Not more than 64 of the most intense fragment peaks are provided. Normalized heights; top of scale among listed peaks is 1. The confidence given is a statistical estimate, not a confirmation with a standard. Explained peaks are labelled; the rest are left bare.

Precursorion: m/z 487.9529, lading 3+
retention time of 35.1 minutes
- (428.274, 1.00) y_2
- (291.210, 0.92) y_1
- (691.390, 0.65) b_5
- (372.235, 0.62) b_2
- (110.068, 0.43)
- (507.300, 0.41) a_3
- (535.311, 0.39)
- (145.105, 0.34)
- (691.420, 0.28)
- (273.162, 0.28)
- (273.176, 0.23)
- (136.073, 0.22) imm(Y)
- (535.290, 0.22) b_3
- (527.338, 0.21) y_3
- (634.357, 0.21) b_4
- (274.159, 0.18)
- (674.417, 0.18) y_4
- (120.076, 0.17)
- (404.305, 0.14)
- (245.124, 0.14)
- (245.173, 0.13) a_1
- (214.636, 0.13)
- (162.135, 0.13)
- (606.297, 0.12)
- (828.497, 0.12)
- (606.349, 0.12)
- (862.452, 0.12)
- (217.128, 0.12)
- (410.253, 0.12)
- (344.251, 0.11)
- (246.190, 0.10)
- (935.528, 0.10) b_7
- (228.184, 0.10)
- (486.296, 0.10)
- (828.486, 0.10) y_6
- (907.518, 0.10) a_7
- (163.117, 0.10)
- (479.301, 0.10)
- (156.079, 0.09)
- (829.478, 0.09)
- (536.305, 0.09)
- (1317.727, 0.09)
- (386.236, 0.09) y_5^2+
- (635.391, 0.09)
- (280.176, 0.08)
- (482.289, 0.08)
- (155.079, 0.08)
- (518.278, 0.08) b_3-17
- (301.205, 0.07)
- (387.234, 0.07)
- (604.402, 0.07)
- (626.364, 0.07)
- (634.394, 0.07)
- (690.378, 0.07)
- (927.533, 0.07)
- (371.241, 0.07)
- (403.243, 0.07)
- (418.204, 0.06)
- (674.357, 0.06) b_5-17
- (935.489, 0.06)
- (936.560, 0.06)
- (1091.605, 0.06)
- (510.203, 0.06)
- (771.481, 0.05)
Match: [+144.1021]-QVYVGPFVHK[+144.1021] - secure, 99%
Modifications: an iTRAQ 4-plex tag on the N-terminus and an iTRAQ 4-plex tag on K10 | Molecular formula: C65[13C]6H108N16[15N]2O15 | Calculated monoisotopic mass: 1460.8384 Da | Mass error: -1.0 ppm | Explained intensity: 48% | Cleavages seen: 8 of 9 | Observed mass: 1460.837 Da

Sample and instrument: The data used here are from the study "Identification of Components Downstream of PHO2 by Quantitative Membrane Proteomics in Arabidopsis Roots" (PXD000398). Derived from Arabidopsis thaliana. The study searched for proteins downstream of the ubiquitin-conjugating enzyme PHO2 in Arabidopsis roots. It used iTRAQ-labelled quantitative membrane proteomics, comparing wild type and the pho2 mutant under two phosphate growth conditions, with SCX-fractionated replicate sets. The protease used was trypsin. Spectra were acquired on TripleTOF 5600.